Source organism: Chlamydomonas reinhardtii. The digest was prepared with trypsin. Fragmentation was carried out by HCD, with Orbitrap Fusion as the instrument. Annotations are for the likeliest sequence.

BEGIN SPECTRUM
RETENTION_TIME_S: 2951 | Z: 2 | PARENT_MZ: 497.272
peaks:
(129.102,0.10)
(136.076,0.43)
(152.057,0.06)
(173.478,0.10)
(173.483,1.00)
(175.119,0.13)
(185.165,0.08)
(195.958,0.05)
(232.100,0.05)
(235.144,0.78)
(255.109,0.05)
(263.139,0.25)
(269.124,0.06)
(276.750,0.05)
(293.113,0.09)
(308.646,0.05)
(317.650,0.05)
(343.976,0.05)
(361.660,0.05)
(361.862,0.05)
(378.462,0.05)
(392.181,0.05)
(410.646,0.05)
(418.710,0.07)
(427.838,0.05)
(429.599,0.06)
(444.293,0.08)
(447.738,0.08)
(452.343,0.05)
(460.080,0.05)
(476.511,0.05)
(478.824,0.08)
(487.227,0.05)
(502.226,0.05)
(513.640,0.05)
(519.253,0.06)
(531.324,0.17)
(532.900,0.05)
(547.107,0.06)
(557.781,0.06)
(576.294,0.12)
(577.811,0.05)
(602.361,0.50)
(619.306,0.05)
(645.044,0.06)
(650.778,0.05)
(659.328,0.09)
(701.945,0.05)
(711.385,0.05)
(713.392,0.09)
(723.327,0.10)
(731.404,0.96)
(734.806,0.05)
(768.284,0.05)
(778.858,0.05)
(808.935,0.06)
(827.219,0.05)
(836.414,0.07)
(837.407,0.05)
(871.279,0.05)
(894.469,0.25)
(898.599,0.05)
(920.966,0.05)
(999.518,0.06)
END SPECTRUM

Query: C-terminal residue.
Residue: arginine (R).

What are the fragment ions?
731.404 -> y7 | 235.144 -> a2 | 602.361 -> y6 | 136.076 -> imm(Y) | 894.469 -> y8 | 263.139 -> b2 | 531.324 -> y5 | 175.119 -> y1 | 293.113 -> internal YE | 713.392 -> y7-H2O | 447.738 -> y8++ | 444.293 -> y4 | 392.181 -> b3

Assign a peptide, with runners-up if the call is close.
VYEASGVLR
Assignment confidence: firm, 99%